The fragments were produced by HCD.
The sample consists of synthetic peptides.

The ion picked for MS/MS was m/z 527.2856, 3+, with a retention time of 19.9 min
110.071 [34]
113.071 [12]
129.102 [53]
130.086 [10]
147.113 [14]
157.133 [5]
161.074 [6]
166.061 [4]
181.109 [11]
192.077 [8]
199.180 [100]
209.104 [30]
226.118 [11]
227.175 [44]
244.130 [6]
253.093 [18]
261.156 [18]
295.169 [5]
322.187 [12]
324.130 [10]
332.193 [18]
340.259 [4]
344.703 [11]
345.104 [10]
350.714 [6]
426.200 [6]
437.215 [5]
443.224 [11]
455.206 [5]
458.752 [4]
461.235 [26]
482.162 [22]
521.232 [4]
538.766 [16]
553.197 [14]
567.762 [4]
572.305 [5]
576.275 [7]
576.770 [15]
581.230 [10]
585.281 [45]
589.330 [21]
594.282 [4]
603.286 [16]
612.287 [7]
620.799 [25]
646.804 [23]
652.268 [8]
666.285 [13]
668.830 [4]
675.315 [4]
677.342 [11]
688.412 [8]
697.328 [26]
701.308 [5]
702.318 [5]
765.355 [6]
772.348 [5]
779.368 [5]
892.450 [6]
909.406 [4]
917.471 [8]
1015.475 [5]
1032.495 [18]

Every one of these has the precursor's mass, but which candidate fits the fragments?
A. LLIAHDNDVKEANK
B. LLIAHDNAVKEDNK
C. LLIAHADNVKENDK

Final answer: A, LLIAHDNDVKEANK.

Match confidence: 0.99
Fragment assignments: immonium H 110.071 | y1-H2O 129.102 | y1-NH3 130.086 | y1 147.113 | int(AH-CO) 181.109 | a2 199.180 | int(AH) 209.104 | b2 227.175 | y2-NH3 244.130 | int(HD) 253.093 | y2 261.156 | y5 2+ 295.169 | int(IAH) 322.187 | int(AHD) 324.130 | y3 332.193 | b3 340.259 | y6 2+ 344.703 | int(DND) 345.104 | int(IAHD) 437.215 | y4-H2O 443.224 | y4 461.235 | int(HDND) 482.162 | y5-NH3 572.305 | y10-H2O 2+ 576.275 | y10-NH3 2+ 576.770 | y10 2+ 585.281 | y5 589.330 | y11-NH3 2+ 612.287 | y11 2+ 620.799 | y12-NH3 2+ 668.830 | y12 2+ 677.342 | b8 892.450 | y8 917.471 | y9-NH3 1015.475 | y9 1032.495